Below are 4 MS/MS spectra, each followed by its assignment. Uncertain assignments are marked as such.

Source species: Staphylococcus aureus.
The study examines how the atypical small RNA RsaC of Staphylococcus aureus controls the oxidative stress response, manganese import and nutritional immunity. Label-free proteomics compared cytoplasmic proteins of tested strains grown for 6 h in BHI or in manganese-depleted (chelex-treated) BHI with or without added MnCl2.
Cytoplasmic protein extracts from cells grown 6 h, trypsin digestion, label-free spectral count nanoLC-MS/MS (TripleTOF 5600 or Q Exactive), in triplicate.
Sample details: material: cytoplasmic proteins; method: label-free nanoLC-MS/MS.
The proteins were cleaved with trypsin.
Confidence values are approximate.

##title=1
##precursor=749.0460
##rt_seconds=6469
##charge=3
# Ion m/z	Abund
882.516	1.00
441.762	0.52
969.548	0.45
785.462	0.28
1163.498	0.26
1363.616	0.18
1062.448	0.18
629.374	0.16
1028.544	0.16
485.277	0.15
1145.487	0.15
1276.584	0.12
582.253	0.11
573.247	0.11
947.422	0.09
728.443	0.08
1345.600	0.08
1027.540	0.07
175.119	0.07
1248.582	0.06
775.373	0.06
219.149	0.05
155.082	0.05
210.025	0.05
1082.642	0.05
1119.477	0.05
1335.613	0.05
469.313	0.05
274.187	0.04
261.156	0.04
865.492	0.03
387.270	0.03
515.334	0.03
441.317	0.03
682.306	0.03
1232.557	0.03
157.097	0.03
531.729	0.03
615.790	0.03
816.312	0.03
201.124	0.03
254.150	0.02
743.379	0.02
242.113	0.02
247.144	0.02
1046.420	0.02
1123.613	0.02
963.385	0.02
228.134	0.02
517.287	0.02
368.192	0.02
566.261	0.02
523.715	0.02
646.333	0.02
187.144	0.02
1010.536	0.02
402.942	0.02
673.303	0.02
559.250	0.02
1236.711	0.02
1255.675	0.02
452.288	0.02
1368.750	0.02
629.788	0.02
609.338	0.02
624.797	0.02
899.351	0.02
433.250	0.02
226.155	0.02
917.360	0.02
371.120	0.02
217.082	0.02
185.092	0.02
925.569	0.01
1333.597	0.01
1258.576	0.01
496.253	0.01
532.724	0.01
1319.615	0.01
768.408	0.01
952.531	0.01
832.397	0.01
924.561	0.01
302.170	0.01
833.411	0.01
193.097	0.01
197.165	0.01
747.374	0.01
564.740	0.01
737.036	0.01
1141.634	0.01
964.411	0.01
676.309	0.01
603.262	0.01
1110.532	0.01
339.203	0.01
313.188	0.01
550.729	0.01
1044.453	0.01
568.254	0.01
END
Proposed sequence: VFNREEGDDTLSPGVNQLVR - confident
Error: +1.2 ppm
Organism: Staphylococcus aureus
Peak assignments:
internal-PG	155.082
internal-GV	157.097
y1	175.119
internal-SP	185.092
internal-LS	201.124
internal-DT	217.082
a2	219.149
internal-SPG	242.113
b2	247.144
internal-PGV	254.150
y2	274.187
internal-TLS	302.170
internal-PGVN	368.192
y3	387.270
y8-NH3++	433.250
y8++	441.762
y9++	485.277
internal-PGVNQ	496.253
y4	515.334
b4	517.287
b9++	531.729
b10-H2O++	573.247
b10++	582.253
internal-PGVNQL	609.338
y5	629.374
b11-H2O++	629.788
b5	646.333
b12-H2O++	673.303
b12++	682.306
y6	728.443
a6	747.374
b6	775.373
y7	785.462
b7	832.397
y8-NH3	865.492
y8	882.516
b8	947.422
y9-NH3	952.531
y9	969.548
b9	1062.448
y10	1082.642
b10-H2O	1145.487
b10	1163.498
a11	1248.582
b11-H2O	1258.576
b11	1276.584
a12	1335.613
b12-H2O	1345.600
b12	1363.616

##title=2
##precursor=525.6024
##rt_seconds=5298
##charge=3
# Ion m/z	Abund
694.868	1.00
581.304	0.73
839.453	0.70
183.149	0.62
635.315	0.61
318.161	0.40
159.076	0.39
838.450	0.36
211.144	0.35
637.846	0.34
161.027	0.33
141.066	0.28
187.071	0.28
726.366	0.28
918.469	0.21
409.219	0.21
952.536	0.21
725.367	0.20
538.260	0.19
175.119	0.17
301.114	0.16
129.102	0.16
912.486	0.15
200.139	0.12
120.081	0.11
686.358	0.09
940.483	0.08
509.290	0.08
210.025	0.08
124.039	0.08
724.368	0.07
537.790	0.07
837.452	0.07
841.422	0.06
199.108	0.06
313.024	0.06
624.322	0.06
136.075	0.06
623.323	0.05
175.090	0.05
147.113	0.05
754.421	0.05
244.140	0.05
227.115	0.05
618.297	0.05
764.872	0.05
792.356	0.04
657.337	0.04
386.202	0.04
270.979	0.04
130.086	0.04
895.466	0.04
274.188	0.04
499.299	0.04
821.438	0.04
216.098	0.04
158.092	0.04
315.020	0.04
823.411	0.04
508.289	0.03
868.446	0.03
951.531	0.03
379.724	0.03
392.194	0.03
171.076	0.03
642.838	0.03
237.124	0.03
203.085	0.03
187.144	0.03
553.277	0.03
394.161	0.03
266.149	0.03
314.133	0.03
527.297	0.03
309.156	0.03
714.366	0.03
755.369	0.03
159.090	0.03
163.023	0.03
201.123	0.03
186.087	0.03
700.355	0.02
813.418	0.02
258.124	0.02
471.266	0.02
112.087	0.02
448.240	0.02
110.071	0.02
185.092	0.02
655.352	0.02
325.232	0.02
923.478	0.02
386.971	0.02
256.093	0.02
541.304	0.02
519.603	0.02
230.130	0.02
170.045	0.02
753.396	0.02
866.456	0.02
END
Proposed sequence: GENISRPSVPESFR - confident
Error: +0.3 ppm
Organism: Staphylococcus aureus
Peak assignments:
immonium R-NH3	112.087
immonium F	120.081
y1-NH3	158.092
a2	159.076
y1	175.119
internal-PS	185.092
b2	187.071
internal-IS	201.123
internal-SR	244.140
b3	301.114
y5-H2O++	309.156
internal-PES	314.133
y5++	318.161
y3-NH3	392.194
y3	409.219
internal-NISR	471.266
p-H2O+++	519.603
y9++	537.790
y4	538.260
y10++	581.304
y5	635.315
y11++	637.846
b6	657.337
y12-NH3++	686.358
y12++	694.868
a8	813.418
b8-H2O	823.411
b8	841.422
a9	912.486
y8	918.469
b9	940.483

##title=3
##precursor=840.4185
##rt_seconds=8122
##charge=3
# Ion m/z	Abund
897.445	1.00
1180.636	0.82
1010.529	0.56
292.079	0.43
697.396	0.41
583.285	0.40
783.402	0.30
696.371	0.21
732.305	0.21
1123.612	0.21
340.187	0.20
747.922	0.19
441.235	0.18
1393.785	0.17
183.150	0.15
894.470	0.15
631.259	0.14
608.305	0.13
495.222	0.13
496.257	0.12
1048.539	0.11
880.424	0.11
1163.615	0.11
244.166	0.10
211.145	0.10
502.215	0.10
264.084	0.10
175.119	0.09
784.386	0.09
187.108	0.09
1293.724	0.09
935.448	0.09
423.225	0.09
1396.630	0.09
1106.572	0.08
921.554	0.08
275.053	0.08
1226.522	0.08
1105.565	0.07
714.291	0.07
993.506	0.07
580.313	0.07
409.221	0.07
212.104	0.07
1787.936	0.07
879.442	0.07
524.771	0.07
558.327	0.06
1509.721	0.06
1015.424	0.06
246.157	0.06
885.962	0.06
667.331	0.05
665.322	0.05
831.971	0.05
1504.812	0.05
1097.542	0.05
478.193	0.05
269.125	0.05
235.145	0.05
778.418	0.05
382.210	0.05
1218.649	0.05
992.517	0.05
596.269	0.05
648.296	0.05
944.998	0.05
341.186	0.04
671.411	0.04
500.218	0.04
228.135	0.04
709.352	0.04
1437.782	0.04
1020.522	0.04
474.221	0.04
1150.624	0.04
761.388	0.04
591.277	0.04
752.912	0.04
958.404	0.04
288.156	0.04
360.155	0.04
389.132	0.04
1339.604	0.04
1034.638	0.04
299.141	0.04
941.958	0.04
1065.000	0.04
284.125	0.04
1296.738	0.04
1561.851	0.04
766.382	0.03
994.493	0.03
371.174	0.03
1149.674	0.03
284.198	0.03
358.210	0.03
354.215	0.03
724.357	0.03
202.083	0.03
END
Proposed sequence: MC[Carbamidomethyl]PIETPEGPNIGLINSLSSYAR - tentative; alternatively MC[Carbamidomethyl]PLETPEGPNIGLINSLSSYAR - tentative
Peak assignments, taking the likeliest candidate:
y1	175.119
internal-PI-CO	183.150
internal-NS	202.083
internal-PI	211.145
internal-PN	212.104
internal-NI	228.135
y2	246.157
a2	264.084
internal-GPN	269.125
internal-PEG	284.125
internal-IGL	284.198
internal-SLS	288.156
b2	292.079
internal-PIE	340.187
internal-C[Carbamidomethyl]PI	371.174
internal-GPNI	382.210
b3	389.132
y3	409.221
internal-PIET	441.235
a4	474.221
internal-PEGPN	495.222
y4	496.257
internal-C[Carbamidomethyl]PIE	500.218
b4	502.215
y5	583.285
internal-PEGPNI	608.305
b5	631.259
internal-PIETPE	667.331
y6	696.371
b6-H2O	714.291
b6	732.305
y14++	752.912
y7-NH3	766.382
y7	783.402
y8-H2O	879.442
y8-NH3	880.424
y17-NH3++	885.962
y17++	894.470
y8	897.445
y18++	944.998
b8	958.404
y9-H2O	992.517
y9-NH3	993.506
y9	1010.529
b9	1015.424
y10	1123.612
y11-NH3	1163.615
y11	1180.636
b11	1226.522
y12	1293.724
b12	1339.604
b13	1396.630
y14	1504.812
b14	1509.721
y15	1561.851
y17	1787.936

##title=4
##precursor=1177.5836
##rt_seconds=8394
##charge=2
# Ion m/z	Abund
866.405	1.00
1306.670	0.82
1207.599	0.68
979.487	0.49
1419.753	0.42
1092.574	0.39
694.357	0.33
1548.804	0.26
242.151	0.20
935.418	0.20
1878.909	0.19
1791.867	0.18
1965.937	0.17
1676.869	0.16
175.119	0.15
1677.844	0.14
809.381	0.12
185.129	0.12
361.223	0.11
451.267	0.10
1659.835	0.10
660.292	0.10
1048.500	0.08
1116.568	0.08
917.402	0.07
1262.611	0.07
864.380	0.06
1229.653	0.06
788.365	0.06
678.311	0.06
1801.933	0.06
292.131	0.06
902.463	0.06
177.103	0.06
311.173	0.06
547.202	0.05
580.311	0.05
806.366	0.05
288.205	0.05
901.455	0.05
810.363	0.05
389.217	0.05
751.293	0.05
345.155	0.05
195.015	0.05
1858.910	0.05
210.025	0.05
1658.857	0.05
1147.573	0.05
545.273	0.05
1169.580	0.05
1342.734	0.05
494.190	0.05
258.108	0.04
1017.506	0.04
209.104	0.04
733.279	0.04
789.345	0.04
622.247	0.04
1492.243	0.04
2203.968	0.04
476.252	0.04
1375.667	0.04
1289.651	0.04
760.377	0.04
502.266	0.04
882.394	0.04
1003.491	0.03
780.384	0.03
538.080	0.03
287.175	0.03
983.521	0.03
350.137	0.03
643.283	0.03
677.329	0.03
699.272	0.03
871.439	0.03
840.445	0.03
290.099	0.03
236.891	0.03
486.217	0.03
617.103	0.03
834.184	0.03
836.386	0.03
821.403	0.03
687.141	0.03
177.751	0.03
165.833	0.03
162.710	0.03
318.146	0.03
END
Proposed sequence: ALGFSSDQEIVDLLGDNEYLR - confident
Error: +3.8 ppm
Organism: Staphylococcus aureus
Peak assignments:
y1	175.119
b2	185.129
b3	242.151
internal-QE	258.108
y2	288.205
internal-SSD	290.099
internal-GFS	292.131
a4	361.223
b4	389.217
y3	451.267
b5	476.252
b6-H2O	545.273
y4	580.311
b7-H2O	660.292
y5-NH3	677.329
b7	678.311
y5	694.357
b8-H2O	788.365
b8-NH3	789.345
b8	806.366
y6	809.381
y7	866.405
b9-H2O	917.402
b9	935.418
y8	979.487
b10	1048.500
y9	1092.574
b11	1147.573
y10	1207.599
b12	1262.611
y11-NH3	1289.651
y11	1306.670
b13	1375.667
y12	1419.753
y13	1548.804
y14-H2O	1658.857
y14-NH3	1659.835
y14	1676.869
y15	1791.867
y16	1878.909
y17	1965.937